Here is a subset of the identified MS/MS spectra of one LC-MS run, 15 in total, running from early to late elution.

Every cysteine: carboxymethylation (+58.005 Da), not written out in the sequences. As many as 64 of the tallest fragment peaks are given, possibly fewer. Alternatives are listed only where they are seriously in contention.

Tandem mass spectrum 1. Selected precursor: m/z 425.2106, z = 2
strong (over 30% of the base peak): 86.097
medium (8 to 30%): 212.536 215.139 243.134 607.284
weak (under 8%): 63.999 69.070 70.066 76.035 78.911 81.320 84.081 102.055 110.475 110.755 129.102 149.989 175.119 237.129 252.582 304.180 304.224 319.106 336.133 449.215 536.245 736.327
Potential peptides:
1. IEASLCR	99%
Elemental formula: C34H60N10O13S | Mass error: +0.5 ppm | From protein: Guanine nucleotide-binding protein G(I)/G(S)/G(O) subunit gamma-3 (Gng3, P63216) | Residues: 25-31
What each peak is:
Imm-L/I	86.097
a2	215.139
y5	607.284
b2	243.134
y4	536.245
y1	175.119
Imm-E	102.055
y6	736.327
y3	449.215
y2	336.133
y2-NH3	319.106

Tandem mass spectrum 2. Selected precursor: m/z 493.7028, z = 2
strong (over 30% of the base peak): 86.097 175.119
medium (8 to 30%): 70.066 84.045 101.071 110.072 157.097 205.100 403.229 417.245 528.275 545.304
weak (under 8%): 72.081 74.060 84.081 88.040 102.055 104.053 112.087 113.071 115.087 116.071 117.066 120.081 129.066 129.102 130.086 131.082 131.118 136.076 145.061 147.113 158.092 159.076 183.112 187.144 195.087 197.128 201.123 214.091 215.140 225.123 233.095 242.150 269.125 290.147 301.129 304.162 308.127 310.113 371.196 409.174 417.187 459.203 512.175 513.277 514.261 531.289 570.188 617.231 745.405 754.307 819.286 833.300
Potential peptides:
1. TMALCTCK	99%
Elemental formula: C38H67N9O15S3 | Mass error: -0.8 ppm | From protein: CDGSH iron sulfur domain 3 (CISD3, F7HWD1) | Residues: 94-101
What each peak is:
Imm-L/I	86.097
a2	205.100
y6	754.307
a1	74.060
y1	147.113
y1-H2O	129.102
y2	308.127
Imm-K-NH3	84.081
b2	233.095
y4	570.188
Imm-M	104.053
y3	409.174
y1-NH3	130.086

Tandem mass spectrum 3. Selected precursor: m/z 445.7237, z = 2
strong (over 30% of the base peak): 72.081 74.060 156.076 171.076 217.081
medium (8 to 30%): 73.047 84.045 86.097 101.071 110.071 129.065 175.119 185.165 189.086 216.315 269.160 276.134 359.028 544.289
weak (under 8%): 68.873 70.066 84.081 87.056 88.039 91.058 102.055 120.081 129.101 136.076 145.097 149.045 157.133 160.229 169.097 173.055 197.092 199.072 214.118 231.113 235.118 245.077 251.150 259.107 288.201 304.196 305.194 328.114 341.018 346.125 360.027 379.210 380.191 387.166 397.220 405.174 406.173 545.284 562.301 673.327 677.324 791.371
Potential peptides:
1. VNDCILR	95%
Elemental formula: C36H63N11O13S | Mass error: +0.1 ppm
What each peak is:
Imm-V	72.081
Imm-L/I	86.097
y1	175.119
y4-H2O	544.289
y5	677.324
y2	288.201
Imm-D	88.039
y4	562.301
b2-NH3	197.092
b2	214.118
y6	791.371
Imm-N	87.056

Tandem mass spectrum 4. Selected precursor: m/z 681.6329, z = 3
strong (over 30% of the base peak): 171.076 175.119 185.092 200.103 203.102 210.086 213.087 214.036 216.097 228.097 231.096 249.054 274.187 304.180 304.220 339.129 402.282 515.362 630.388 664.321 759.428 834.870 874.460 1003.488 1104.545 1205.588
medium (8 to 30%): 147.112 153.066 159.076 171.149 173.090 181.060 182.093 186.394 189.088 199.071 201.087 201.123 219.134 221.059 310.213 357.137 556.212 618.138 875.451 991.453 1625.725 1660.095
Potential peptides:
1. GSTESCNTTTEDEDLKVR	99%
Elemental formula: C79H131N23O38S | Mass error: +1.1 ppm
What each peak is:
y9	1104.545
y7	874.460
y1	175.119
b3-H2O	228.097
int. TT	203.102
int. TE	231.096
y8	1003.488
y10	1205.588
int. NT	216.097
int. TT-H2O	185.092
int. TE-H2O	213.087
y3	402.282
y5	630.388
y2	274.187
y4	515.362
y6	759.428
y14++	834.870
int. SC	249.054
b4-H2O	357.137
int. SC-CO	221.059

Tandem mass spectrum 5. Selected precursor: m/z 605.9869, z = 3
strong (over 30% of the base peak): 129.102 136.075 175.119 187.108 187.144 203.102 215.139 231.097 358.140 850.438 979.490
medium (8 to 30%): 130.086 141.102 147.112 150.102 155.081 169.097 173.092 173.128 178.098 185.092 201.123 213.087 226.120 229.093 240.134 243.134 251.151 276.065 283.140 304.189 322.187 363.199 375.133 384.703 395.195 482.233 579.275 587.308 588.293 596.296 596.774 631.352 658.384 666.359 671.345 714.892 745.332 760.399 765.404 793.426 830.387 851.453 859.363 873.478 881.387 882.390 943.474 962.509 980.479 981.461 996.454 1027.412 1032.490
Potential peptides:
1. VKETQEDILEGEAAKR	90%
Elemental formula: C76H130N22O29 | Mass error: +0.8 ppm | From protein: Erythrocyte membrane protein band 4.1 like 2 (EPB41L2, A0A2R8MX26) | Residues: 170-185
What each peak is:
y1	175.119
y6	631.352
y7	760.399
b7	830.387
y8	873.478
b8	943.474

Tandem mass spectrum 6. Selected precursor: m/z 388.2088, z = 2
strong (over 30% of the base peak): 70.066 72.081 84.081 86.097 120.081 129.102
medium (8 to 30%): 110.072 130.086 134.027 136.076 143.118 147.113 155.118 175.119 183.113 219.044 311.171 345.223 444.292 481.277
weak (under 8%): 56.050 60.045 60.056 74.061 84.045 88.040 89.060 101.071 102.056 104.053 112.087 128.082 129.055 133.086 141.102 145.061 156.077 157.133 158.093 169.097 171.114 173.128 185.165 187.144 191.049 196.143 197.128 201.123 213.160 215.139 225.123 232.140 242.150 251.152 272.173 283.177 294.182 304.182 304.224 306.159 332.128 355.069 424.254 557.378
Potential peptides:
1. CGLVIGR	98%
Elemental formula: C32H58N10O10S | Mass error: -3.6 ppm
What each peak is:
Imm-L/I	86.097
Imm-V	72.081
y1	175.119
y3	345.223
b2	219.044
y4	444.292
a1	134.027
y2	232.140
a2	191.049
b3	332.128
y5	557.378
y1-NH3	158.093
Imm-R-NH3	112.087

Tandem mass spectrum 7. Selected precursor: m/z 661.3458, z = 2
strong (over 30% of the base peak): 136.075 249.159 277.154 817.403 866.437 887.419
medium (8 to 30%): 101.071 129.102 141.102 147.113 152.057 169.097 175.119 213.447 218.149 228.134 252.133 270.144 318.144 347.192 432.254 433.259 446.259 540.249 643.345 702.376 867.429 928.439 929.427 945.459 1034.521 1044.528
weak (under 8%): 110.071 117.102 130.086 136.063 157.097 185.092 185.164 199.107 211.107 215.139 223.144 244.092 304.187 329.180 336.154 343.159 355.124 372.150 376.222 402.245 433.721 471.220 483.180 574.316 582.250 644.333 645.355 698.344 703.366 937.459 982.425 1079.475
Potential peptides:
1. VSTPAPATSTFSR	90%
Elemental formula: C57H92N16O20 | Mass error: +7.3 ppm | From protein: Synaptopodin (SYNPO, A0A8I3X673) | Residues: 581-593
What each peak is:
y8	866.437
y10	1034.521
b2-H2O	169.097
y1	175.119
b3-H2O	270.144
y8++	433.721
y6	698.344
y9	937.459
Likely interfering peptide: YLVQDGAQVEAK [z=2] - y1 147.113, y2 218.149, b2 277.154, y3 347.192, b3 376.222, y4 446.259, y5 574.316, y6 645.355, y7 702.376, y8 817.403, y9 945.459, y10 1044.528

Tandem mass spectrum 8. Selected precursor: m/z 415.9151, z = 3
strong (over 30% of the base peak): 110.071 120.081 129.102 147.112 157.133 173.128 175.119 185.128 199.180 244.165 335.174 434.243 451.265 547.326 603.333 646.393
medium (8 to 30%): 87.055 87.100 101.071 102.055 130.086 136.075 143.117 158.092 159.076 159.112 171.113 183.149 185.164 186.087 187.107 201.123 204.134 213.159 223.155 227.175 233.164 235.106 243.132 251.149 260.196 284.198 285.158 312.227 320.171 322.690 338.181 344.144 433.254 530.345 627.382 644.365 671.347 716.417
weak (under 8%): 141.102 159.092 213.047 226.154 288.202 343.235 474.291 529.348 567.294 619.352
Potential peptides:
1. HLSLPAGQVVPK	99%
Elemental formula: C57H96N16O15 | Mass error: -0.5 ppm
What each peak is:
y1-H2O	129.102
y2	244.165
b4	451.265
Imm-H	110.071
y1	147.112
b2	251.149
b4-H2O	433.254
y1-NH3	130.086
b3	338.181
y6	627.382
int. GQV	285.158
Imm-Q	101.071
b3-H2O	320.171
a2	223.155
y2-H2O	226.154
y3	343.235
b6	619.352

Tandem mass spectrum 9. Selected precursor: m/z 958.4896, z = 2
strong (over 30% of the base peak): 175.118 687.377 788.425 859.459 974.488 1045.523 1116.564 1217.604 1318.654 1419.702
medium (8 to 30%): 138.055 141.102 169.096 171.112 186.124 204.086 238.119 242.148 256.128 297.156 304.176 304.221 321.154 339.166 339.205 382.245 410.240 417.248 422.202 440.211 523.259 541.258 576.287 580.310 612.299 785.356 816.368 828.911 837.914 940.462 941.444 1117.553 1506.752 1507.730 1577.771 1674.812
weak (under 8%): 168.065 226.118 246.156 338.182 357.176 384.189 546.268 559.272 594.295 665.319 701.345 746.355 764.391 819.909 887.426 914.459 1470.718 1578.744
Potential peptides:
1. LGAPASTTTAADATPSGSLAR	99%
Elemental formula: C79H134N24O31 | Mass error: -0.0 ppm
What each peak is:
y7	687.377
y11	1045.523
y13	1217.604
y12	1116.564
y14	1318.654
y10	974.488
y9	859.459
y8	788.425
y15	1419.702
y1	175.118
int. AP	169.096
y16	1506.752
int. PAS	256.128
b5	410.240
int. GAPA	297.156
int. PAS-H2O	238.119
int. AP-CO	141.102
y18++	837.914
y17	1577.771
b2	171.112
a5	382.245
y11++	523.259
b3	242.148
b7-H2O	580.310
y18-H2O++	828.911
b4	339.205
y18	1674.812
int. GAP	226.118
int. PASTTT	559.272
int. PAST	357.176
b17	1470.718
y2	246.156
y15-H2O++	701.345

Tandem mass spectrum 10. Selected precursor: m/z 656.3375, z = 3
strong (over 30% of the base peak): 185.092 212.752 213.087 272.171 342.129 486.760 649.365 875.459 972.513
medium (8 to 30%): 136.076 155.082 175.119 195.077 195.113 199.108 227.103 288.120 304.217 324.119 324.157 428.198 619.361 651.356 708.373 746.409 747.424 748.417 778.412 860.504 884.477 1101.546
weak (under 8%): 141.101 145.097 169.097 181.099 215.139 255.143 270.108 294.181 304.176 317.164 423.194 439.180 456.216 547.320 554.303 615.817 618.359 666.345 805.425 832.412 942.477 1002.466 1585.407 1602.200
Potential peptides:
1. SPSPSPLPSPASGPGPGAPGPR	90%
Elemental formula: C86H135N25O28 | Mass error: -0.1 ppm | From protein: SH3 and multiple ankyrin repeat domains protein 3 (SHANK3, A0A5F4W1V6) | Residues: 1663-1684
What each peak is:
b2	185.092
y2	272.171
y1	175.119
y8	708.373
y7	651.356
b9-H2O	832.412
y9	805.425
b7	666.345
y2-NH3	255.143
y6	554.303
b5	456.216

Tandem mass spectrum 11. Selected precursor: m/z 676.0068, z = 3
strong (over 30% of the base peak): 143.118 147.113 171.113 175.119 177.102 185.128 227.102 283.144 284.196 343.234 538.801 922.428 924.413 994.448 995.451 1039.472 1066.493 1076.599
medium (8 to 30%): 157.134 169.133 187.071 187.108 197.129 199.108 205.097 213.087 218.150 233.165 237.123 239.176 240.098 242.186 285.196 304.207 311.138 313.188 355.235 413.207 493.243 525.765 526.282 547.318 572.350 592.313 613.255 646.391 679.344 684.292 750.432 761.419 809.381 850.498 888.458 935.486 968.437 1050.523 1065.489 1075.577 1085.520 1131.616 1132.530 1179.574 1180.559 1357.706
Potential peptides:
1. VSM[Oxidation]PTHPEPVGDATLTMVK	90%
Elemental formula: C87H144N22O29S2 | Mass error: +3.7 ppm | From protein: Versican core protein (VCAN, F7ECL4) | Residues: 101-119
What each peak is:
y1	147.113
y9	935.486
y13	1357.706
y11	1131.616
b2	187.108
Likely interfering peptide: GILAADESVGSMAK [z=2] - b2 171.113, y2 218.150, b3 284.196, b4 355.235, y5 493.243, y6 592.313, y7 679.344, y10 994.448, y11 1065.489

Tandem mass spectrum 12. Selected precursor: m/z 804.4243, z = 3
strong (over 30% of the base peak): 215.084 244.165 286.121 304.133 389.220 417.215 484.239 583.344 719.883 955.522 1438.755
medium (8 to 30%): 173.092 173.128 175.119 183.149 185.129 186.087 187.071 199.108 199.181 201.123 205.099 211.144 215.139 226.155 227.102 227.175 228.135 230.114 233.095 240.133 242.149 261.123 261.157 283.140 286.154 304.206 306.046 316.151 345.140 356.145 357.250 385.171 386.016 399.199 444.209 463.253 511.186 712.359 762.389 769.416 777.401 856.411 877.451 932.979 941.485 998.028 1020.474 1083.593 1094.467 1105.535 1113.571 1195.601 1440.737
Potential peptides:
1. MTAILQTDVPEEKPFQPELPK	99%
Elemental formula: C109H175N25O34S | Mass error: +2.4 ppm | From protein: Ankyrin 3 (ANK3, F7D3K5) | Residues: 1924-1944
What each peak is:
b3-H2O	286.121
y12	1438.755
y2	244.165
b3	304.133
y8	955.522
b2-H2O	215.084
y5	583.344
a4	389.220
y12++	719.883
int. PEEK	484.239
b4	417.215
b2	233.095
int. LQ	242.149
y13++	769.416
a2	205.099
y16-NH3++	932.979
y17++	998.028
int. PEE	356.145
int. PE	227.102
y15++	877.451
int. QTD	345.140
y2-H2O	226.155
int. LP	211.144
y16++	941.485
int. LP-CO	183.149
int. IL-CO	199.181
int. AI	185.129
int. QT	230.114
int. QTDV	444.209
y3	357.250
b14++	777.401
int. IL	227.175
int. PE-CO	199.108
int. TDV	316.151
int. TA	173.092

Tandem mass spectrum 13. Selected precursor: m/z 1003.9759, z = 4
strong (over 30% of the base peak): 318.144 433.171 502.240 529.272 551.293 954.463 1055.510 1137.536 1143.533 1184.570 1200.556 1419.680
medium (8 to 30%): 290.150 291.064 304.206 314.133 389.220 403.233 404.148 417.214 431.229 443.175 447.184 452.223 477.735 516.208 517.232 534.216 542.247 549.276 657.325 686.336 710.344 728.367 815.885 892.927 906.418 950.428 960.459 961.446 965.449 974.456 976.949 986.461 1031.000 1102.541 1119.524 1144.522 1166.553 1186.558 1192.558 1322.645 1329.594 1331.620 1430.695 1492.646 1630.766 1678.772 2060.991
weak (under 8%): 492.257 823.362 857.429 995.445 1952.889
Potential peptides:
1. EFSHMLSRPVPGYEPGYIPGYDTPGYVPGYHGPGYR	90%
Elemental formula: C187H258N46O52S | Mass error: +1.6 ppm | From protein: Contactin-associated protein 1 (CNTNAP1, U3F7V4) | Residues: 1022-1057
What each peak is:
y13	1419.680
int. PGY	318.144
y21++	1143.533
y9++	502.240
int. PGYD	433.171
b14	1630.766
y18++	976.949
b18++	1031.000
b17++	974.456
y24-NH3++	1329.594
y5	549.276
b18	2060.991
y13++	710.344
y10	1102.541
int. PGYDT	534.216
b14++	815.885
y6	686.336
int. DTP	314.133
b16++	892.927
y8	906.418
int. VPGY	417.214
int. PGYE	447.184
int. PGYI	431.229
b17-H2O++	965.449
y18	1952.889
y4	492.257

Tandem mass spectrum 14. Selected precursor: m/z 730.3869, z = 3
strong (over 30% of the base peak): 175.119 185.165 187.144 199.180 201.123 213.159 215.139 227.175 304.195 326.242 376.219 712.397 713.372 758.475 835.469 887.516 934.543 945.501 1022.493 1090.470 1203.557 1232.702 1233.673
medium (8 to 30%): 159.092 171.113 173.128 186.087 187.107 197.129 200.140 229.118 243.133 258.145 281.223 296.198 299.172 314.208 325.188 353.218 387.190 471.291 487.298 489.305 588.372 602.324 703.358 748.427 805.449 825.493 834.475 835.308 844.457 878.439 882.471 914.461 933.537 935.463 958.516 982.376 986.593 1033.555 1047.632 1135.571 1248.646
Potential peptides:
1. KLGGTIDDCELVEGLVLTQK	90%
Elemental formula: C94H161N23O34S | Mass error: +4.2 ppm
What each peak is:
y8	887.516
b10	1090.470
y7	758.475
int. LVL	326.242
y3	376.219
b11	1203.557
y9	986.593
y4	489.305
y5	588.372
y2-NH3	258.145
int. VLT-H2O	296.198
int. VLT	314.208
int. GTID	387.190
y4-H2O	471.291

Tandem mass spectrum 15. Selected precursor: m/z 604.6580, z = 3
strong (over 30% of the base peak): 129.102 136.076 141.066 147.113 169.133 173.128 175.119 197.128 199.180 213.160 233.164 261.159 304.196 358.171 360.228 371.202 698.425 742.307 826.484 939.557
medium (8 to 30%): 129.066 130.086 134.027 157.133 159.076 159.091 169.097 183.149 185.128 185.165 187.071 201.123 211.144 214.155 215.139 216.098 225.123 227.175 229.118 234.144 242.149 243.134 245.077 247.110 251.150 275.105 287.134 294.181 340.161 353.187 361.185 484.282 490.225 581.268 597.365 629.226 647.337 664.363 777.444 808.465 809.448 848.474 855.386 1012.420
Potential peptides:
1. QLEDCLLLQTLLHSK	85%
2. QLEDCLILQTLLHSK	15%
The I/L forms fit the peaks equally well.
Elemental formula: C79H134N20O26S | Mass error: +1.3 ppm
What each peak is under the best match:
y1-H2O	129.102
y3	371.202
y1	147.113
y8	939.557
y6	698.425
b6-H2O	742.307
y7	826.484
b7-H2O	855.386
b2	242.149
y7-NH3	809.448
b2-NH3	225.123
y1-NH3	130.086
y4	484.282
a2	214.155
b3-H2O	353.187
y5	597.365
b5-H2O	629.226
y7-H2O	808.465
y2	234.144

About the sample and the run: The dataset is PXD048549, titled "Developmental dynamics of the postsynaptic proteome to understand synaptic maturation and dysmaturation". Organisms in this study: Callithrix jacchus and Mus musculus. The study tracks how the protein composition of the postsynaptic density changes during brain development in mice (2 to 12 weeks) and common marmosets (0 to 24 months) using label-free proteomics of purified postsynaptic density fractions. This dataset holds a single marmoset brain run, so it supports no within-dataset comparison. Experimental condition: health: normal; time: adult; extract: postsynaptic density fraction. The peptides come from proteins digested with trypsin. Setup: Q Exactive HF-X, HCD.